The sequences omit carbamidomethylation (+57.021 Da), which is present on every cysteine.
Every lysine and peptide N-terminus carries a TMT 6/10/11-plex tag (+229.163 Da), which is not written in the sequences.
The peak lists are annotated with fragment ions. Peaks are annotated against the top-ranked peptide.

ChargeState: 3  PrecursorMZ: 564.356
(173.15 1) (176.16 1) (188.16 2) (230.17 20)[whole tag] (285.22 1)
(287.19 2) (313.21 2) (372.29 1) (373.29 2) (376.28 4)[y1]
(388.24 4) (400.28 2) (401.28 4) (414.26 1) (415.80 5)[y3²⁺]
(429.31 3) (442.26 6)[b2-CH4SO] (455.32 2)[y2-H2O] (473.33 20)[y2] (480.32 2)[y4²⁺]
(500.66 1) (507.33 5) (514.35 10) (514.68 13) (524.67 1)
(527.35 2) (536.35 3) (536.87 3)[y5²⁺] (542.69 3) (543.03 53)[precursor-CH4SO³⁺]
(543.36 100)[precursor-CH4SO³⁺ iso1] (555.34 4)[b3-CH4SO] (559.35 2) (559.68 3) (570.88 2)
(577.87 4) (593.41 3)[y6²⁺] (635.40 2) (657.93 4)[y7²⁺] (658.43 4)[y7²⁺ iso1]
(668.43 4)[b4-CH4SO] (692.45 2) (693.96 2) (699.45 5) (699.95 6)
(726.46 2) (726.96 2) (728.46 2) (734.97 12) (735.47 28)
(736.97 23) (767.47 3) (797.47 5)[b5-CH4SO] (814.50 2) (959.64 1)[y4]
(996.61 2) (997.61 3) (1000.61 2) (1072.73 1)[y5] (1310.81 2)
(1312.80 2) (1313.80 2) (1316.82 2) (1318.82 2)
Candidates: {"M[+15.9949]EILEKPK": "70%", "M[+15.9949]LEIEKPK": "20%"}

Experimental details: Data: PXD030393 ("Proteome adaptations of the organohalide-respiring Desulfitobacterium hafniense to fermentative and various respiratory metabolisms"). The sample was sourced from Desulfitobacterium hafniense DCB-2. Cleaved with trypsin. Spectra were recorded on Orbitrap Fusion Lumos using HCD fragmentation.